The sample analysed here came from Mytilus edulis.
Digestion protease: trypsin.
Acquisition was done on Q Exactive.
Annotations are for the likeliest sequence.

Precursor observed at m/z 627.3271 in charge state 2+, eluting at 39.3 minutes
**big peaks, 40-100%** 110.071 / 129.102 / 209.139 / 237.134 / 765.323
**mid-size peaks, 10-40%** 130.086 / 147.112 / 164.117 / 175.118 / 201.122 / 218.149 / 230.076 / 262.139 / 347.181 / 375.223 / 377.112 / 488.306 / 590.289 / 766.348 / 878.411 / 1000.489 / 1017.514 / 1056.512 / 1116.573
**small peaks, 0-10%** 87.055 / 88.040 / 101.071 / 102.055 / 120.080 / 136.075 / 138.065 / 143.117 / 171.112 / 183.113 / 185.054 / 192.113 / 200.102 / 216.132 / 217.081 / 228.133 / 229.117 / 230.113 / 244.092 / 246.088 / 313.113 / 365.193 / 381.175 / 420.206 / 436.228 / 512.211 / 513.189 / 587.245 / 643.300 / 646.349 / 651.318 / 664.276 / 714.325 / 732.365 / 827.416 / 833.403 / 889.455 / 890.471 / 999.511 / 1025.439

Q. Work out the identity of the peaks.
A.
  147.112 y_1 +K
  262.139 y_2 +D
  375.223 y_3 +L
  488.306 y_4 +I
  889.455 y_8
  1017.514 y_9 +Q
  1116.573 y_10 +V
  237.134 b_2 +HV
  365.193 b_3 +Q
  436.228 b_4 +A
  651.318 b_6 +NT
  766.348 b_7 +D
  129.102 y_1-18
  130.086 y_1-17
  999.511 y_9-18
  1000.489 y_9-17
  347.181 b_3-18
  209.139 a_2
  200.102 QA internal
  201.122 DI-28 internal
  217.081 TD internal
  228.133 VQ internal
  229.117 DI internal
  87.055 imm(N)
  88.040 imm(D)
  101.071 imm(Q)
  110.071 imm(H)

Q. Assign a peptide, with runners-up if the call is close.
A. HVQANTDILDK
Match confidence: 0.99
Alternatives: none in contention
Probably mixed in: DNM(ox)ITEDSDAK, 2+, precursor 627.76. Ions: y_2 218.149, b_2 230.076, b_3 377.112, y_4 420.206, y_6 664.276, y_7 765.323, y_8 878.411, y_9 1025.439